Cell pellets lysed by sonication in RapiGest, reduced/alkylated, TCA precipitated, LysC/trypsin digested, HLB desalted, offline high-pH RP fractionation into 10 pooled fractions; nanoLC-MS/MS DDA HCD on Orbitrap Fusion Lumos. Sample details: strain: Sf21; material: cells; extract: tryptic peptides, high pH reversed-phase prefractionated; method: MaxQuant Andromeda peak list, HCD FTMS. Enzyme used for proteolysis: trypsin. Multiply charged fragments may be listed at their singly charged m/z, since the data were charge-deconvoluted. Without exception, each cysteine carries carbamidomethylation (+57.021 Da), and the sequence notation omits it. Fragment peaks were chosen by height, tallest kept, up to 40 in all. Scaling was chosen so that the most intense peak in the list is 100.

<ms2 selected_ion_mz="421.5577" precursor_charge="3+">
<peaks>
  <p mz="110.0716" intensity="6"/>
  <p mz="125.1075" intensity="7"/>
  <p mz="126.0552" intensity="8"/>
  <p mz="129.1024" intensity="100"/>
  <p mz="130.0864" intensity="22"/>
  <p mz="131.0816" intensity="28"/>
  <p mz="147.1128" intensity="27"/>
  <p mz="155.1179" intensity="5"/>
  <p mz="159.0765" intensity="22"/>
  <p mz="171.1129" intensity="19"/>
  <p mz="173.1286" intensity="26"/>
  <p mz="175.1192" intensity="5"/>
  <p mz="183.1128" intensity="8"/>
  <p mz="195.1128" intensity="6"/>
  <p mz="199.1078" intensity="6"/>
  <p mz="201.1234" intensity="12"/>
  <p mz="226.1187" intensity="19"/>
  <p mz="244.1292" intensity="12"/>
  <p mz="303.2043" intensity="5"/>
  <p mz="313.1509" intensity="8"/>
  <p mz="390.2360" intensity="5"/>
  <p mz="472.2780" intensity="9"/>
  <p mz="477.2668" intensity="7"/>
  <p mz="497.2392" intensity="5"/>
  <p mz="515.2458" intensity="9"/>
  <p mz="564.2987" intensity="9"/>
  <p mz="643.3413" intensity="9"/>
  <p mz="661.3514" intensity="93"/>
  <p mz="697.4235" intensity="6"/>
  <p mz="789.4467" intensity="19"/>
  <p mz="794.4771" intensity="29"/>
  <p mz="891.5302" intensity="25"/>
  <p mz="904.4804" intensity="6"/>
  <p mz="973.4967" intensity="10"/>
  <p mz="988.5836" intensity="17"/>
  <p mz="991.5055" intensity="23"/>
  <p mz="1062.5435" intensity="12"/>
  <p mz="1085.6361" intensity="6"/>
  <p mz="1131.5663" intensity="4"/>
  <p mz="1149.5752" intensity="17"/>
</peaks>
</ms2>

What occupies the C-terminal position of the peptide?
Lysine (K).

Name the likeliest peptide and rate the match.
LSASDKPSSSGVK
Posterior probability: 0.99
Next best: n/a

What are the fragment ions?
129.1024 (y1-H2O), 130.0864 (y1-NH3), 131.0816 (SA-CO internal), 147.1128 (y1), 159.0765 (SA internal), 173.1286 (a2), 183.1128 (b2-H2O), 201.1234 (b2), 244.1292 (DK internal), 303.2043 (y3), 390.2360 (y4), 477.2668 (y5), 515.2458 (PSSSGV internal), 564.2987 (y6), 643.3413 (y7-H2O), 661.3514 (y7), 789.4467 (y8), 904.4804 (y9), 973.4967 (y10-H2O), 991.5055 (y10), 1062.5435 (y11), 1131.5663 (y12-H2O), 1149.5752 (y12)

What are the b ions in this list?
b2.

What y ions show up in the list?
y1, y3, y4, y5, y6, y7, y8, y9, y10, y11 and y12.